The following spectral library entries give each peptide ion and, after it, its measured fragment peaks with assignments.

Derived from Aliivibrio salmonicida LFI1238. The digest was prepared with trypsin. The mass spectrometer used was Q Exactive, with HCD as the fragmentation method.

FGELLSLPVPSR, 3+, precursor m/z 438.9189
101.071 4
102.055 10 immonium E
110.072 7
112.087 3 immonium R-NH3
115.087 4
116.071 4
120.081 60 immonium F
129.102 26
130.065 4
130.086 8
136.076 13
143.118 6
147.113 12
150.988 3
157.133 6
158.092 5 y1-NH3
169.133 59 internal PV-CO
173.128 9 internal LS-CO
175.119 42 y1
180.106 5 y3^2
183.113 4 internal LS-H2O
185.092 5 internal PS
185.165 3
187.071 7 internal GE
187.108 3
197.128 26 internal PV
199.181 8 internal LL-CO
201.123 8 internal LS
202.119 4
205.097 10 b2
215.139 4 internal EL-CO
227.175 4 internal LL
233.165 5
243.134 9 internal EL
245.125 4 y2-NH3
257.092 11
262.151 5 y2
274.118 4
274.187 5
278.166 15 y5^2
288.202 3
296.196 4
299.171 4
300.155 12 internal GEL
313.155 5
330.181 5
334.139 19 b3
341.194 7 y3-H2O
342.177 23 y3-NH3
358.139 5
359.203 100 y3
386.133 7
387.202 3
402.202 7
403.161 11
447.223 6 b4
458.272 11 y4
471.224 4
499.219 7
515.288 3
516.245 16
555.325 88 y5
629.328 5 b6-H2O
647.338 4 b6
Estimated confidence: near certain

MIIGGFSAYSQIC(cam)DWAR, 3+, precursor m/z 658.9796
136.076 79 immonium Y
143.118 9 internal IG-CO
147.113 20
159.091 11 immonium W
169.133 11
171.113 7 internal IG
172.115 32
173.128 33
175.119 35 y1
183.113 14
185.128 7
187.144 11
197.128 12
199.072 7
199.180 22 internal II-CO
200.139 24
201.123 22
207.113 24 internal FS-CO
215.139 11
216.098 26 internal SQ
217.137 100 a2
226.082 7
227.175 14 internal II
228.134 37 internal IGG
233.165 28
235.107 38 internal FS
244.093 15
245.132 35 b2
246.156 15 y2
248.160 16
261.159 21
276.064 9 internal C(cam)D
330.181 39
341.218 21 internal IIGG
347.208 8
348.192 35
375.203 7 internal IGGF
380.193 9
395.228 22
416.141 8
432.235 51 y3
433.279 8
465.715 8 y7-H2O^2
494.298 10
547.263 22 y4
631.356 17
701.352 10
707.292 79 y5
731.392 7
732.394 7
760.397 19
777.398 9 b8
820.376 46 y6
845.480 8
873.482 30
931.409 10 y7-NH3
948.436 14 y7
958.565 13
1035.467 29 y8
1043.590 17
1158.616 18
1198.529 12 y9
1287.659 9
1401.700 12
Estimated confidence: near certain

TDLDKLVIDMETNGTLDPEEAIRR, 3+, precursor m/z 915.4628
189.087 6 a2
199.107 2 internal PE-CO
201.123 4 internal DL-CO
209.092 3 internal PE-H2O
213.160 3 internal LV
217.082 22 b2
226.118 13
227.102 3 internal PE
229.118 6 internal DL
244.129 14 internal DK
258.174 3 y4^2
312.155 3 b3-H2O
322.695 7 y5^2
328.186 3 internal VID
330.166 8 b3
339.202 5
344.144 3 internal DLD
357.213 7 internal LDK
427.182 4 b4-H2O
427.229 4 y7-NH3^2
435.743 100 y7^2
445.192 16 b4
452.286 3
456.281 2 internal DKLV
470.298 6 internal LDKL
515.341 4 y4
540.266 2 internal PEEAI
555.277 3 b5-H2O
569.365 4
573.287 6 b5
602.280 3
628.833 12 y11^2
644.383 4 y5
658.377 2 a6
668.361 11 b6-H2O
686.371 19 b6
696.366 12 internal PEEAIR
714.376 9
736.378 5 y13^2
767.735 3
785.440 9 b7
810.446 3
852.468 3 y7-H2O
853.452 11 y7-NH3
862.359 2
866.419 14 y15^2
870.478 61 y7
898.524 3 b8
909.793 3 parent-NH3^3
923.932 10 y16^2
968.478 3 y8-NH3
980.475 20 y17^2
1013.554 3 b9
1021.501 3 y18-NH3^2
1030.009 26 y18^2
1086.551 21 y19^2
1090.468 2
1150.599 4 y20^2
1189.535 2
1208.112 4 y21^2
1256.659 3 y11
1430.719 2
1874.905 4 b17
1875.904 5 b17 iso1
Estimated confidence: near certain

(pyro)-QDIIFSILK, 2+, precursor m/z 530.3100
84.045 2 a1
84.081 4 immonium K-NH3
86.097 100 immonium L/I
92.173 5
120.081 8 immonium F
129.102 7 y1-H2O
130.086 3 y1-NH3
136.076 2
147.113 10 y1
173.128 2 internal SI-CO
175.119 2
199.181 3 internal II-CO
201.123 4 internal SI
227.176 2 internal II
233.164 2
260.197 9 y2
294.144 1
312.155 4 a3
330.181 6 internal IFS-H2O
340.150 2 b3
348.191 4 internal IFS
373.281 2 y3
425.239 2
460.312 7 y4
607.381 11 y5
720.465 3 y6
Estimated confidence: near certain